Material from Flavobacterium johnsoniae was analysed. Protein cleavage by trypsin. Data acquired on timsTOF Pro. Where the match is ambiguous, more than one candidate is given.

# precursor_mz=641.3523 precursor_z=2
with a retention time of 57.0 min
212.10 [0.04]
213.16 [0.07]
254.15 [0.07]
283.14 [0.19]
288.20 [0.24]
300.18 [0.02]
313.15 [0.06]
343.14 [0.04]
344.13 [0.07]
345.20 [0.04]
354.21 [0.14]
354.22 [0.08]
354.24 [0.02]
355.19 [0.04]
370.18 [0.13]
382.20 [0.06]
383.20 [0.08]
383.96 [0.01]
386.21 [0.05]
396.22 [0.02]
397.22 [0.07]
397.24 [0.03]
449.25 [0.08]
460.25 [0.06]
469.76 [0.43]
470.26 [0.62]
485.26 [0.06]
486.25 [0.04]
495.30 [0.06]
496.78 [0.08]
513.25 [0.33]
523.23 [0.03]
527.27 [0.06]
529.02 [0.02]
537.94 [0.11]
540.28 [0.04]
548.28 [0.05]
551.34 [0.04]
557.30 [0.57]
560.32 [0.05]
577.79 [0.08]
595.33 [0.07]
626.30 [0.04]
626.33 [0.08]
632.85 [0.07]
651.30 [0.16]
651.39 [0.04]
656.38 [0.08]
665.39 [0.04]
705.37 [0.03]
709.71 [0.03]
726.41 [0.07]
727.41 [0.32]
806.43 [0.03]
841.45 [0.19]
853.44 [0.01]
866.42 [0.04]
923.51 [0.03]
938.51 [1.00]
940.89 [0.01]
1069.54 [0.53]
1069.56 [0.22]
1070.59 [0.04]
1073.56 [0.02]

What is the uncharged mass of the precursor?
Evaluating 2 × (m/z − 1.00728) gives 1280.690 Da.

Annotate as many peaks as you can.
ion	m/z
y2 +IR	288.20
y4 +GD	460.25
y5 +P	557.30
y6 +V	656.38
y7 +A	727.41
y8 +N	841.45
y9 +P	938.51
y9^2	469.76
y10 +M	1069.54
b2 +VI	213.16
b6	626.33
y3-NH3	386.21
y5-NH3	540.28
prec-NH3^2	632.85
int PNA	283.14
int MPN	343.14

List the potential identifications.
VIMPNAVPGDIR 0.99

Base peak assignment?
The m/z 938.51 peak is y9, meaning the last 9 residues (PNAVPGDIR), charge 1+.

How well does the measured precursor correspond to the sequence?
Compared with the calculated m/z (641.3528), the error amounts to -0.8 ppm.

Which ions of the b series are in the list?
b2 and b6.